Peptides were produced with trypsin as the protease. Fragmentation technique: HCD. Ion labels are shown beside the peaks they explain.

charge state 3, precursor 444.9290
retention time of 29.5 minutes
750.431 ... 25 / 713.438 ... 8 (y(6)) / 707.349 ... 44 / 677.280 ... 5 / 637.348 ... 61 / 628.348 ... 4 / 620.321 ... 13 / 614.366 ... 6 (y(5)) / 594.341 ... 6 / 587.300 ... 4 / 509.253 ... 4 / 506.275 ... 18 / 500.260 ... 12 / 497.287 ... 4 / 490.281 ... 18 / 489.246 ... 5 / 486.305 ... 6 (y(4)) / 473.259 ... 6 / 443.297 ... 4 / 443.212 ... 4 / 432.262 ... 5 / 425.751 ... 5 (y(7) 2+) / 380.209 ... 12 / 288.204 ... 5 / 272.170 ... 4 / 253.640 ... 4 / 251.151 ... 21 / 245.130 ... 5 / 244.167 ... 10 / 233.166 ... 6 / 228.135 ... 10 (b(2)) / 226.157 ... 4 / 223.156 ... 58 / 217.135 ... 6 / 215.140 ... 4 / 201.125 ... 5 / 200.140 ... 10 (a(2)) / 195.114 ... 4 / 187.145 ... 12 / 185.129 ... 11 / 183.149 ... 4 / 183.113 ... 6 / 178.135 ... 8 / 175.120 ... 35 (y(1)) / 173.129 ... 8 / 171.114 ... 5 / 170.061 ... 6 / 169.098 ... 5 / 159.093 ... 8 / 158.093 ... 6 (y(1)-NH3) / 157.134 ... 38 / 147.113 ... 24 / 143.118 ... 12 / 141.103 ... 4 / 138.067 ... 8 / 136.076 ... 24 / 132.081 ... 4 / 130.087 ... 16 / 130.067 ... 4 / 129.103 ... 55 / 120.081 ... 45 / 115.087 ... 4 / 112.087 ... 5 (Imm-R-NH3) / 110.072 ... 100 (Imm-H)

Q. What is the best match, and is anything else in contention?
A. LNLAAHVQPITR (prob. 0.99)

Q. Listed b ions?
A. b2.

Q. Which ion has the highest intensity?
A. The peak at m/z 110.072 is the ion Imm-H, which here means the immonium ion of histidine.

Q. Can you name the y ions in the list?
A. y1, y4, y5, y6 and y7.

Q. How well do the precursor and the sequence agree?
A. theoretical_mz=444.9297; error=-1.6 ppm.